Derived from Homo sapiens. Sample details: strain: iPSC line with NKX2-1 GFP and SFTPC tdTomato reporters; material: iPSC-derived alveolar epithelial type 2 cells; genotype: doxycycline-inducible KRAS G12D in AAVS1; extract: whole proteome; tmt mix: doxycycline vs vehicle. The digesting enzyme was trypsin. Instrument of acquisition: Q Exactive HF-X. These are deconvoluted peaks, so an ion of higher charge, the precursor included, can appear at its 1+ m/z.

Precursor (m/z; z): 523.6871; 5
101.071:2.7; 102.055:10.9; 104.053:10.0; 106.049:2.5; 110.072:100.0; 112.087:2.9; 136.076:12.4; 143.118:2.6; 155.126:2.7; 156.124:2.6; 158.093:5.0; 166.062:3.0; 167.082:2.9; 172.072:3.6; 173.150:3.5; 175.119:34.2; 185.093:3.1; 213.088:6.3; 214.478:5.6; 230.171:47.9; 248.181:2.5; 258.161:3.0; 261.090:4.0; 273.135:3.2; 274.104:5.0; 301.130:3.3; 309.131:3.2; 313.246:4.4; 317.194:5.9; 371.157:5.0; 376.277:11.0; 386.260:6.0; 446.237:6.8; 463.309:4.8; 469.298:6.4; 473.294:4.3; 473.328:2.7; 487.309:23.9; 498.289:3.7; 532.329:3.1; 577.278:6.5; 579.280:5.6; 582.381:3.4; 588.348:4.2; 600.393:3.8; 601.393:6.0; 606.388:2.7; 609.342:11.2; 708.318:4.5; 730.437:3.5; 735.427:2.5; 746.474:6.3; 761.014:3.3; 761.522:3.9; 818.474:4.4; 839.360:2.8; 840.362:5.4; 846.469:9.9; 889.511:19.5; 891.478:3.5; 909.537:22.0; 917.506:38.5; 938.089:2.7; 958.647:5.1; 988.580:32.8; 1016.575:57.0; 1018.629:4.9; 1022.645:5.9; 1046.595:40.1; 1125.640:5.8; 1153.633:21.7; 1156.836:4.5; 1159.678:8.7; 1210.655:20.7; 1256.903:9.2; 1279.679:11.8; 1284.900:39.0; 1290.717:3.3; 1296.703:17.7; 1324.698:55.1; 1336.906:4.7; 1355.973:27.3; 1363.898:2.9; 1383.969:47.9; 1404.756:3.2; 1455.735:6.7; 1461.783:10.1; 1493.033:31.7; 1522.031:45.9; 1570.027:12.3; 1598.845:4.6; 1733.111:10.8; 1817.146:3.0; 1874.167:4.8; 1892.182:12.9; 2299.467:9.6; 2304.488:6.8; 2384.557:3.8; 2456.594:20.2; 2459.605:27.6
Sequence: [TMT6plex]-ERPAYAVHGNMLHYVK[TMT6plex]DR (prob. 0.98)
Modified residues: a TMT 6/10/11-plex tag on the N-terminus and a TMT 6/10/11-plex tag on K16; Molecular formula: C111[13C]8H186N32[15N]2O30S; Mass error: -0.5 ppm; Matched intensity: 52%; Backbone bonds with an ion: 12 of 17; Protein match: Coatomer subunit alpha (COPA, P53621); Protein positions: 322-339
Peaks accounted for: 102.055 imm. E | 104.053 imm. M | 110.072 imm. H | 112.087 imm. R-NH3 | 136.076 imm. Y | 158.093 y1-NH3+ | 175.119 y1+ | 230.171 tag ion | 258.161 b2++ | 309.131 HGN internal | 498.289 b2-NH3+ | 735.427 YVK[TMT6plex]D internal | 746.474 y4+ | 818.474 a5+ | 846.469 b5+ | 889.511 a6+ | 909.537 y5+ | 917.506 b6+ | 988.580 a7+ | 1016.575 b7+ | 1046.595 y6+ | 1125.640 a8+ | 1153.633 b8+ | 1159.678 y7+ | 1210.655 b9+ | 1290.717 y8+ | 1296.703 a10+ | 1324.698 b10+ | 1404.756 y9+ | 1455.735 b11+ | 1461.783 y10+ | 1598.845 y11+